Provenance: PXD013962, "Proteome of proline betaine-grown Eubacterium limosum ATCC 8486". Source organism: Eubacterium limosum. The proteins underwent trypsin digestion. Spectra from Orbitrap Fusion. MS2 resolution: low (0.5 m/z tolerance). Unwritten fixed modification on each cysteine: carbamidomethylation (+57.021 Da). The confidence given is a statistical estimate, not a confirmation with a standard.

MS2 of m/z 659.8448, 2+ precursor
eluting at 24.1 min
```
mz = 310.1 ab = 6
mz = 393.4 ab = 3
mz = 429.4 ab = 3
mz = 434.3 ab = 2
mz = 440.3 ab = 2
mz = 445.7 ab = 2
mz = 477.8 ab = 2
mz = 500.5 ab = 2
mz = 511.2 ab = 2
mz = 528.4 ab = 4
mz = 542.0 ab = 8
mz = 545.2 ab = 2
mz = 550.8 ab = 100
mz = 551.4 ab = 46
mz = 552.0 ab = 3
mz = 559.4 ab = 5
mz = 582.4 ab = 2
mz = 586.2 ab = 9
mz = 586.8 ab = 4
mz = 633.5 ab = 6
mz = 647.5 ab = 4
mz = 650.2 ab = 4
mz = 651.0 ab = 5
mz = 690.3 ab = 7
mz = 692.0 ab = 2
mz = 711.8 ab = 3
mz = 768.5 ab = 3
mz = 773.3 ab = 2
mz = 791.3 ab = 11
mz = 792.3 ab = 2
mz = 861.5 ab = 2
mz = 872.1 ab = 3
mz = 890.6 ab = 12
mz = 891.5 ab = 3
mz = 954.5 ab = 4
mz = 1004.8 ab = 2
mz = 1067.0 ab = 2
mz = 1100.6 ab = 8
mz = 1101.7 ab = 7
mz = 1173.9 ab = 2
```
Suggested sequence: FAPIVTMTHSSK
Match confidence: 0.99
PTMs: none
Chemical formula: C59H95N15O17S
Theoretical neutral mass: 1317.6751 Da
Intensity explained: 59%
Backbone bonds with an ion: 7 of 11
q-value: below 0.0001
Ions assigned:
| m/z | ion |
|---|---|
| 429.4 | b4 |
| 440.3 | y4-H2O |
| 528.4 | b5 |
| 550.8 | y10 2+ |
| 559.4 | y5 |
| 586.2 | y11 2+ |
| 651.0 | parent-H2O 2+ |
| 690.3 | y6 |
| 773.3 | y7-H2O |
| 791.3 | y7 |
| 792.3 | y7 iso1 |
| 861.5 | b8 |
| 890.6 | y8 |
| 891.5 | y8 iso1 |
| 1100.6 | y10 |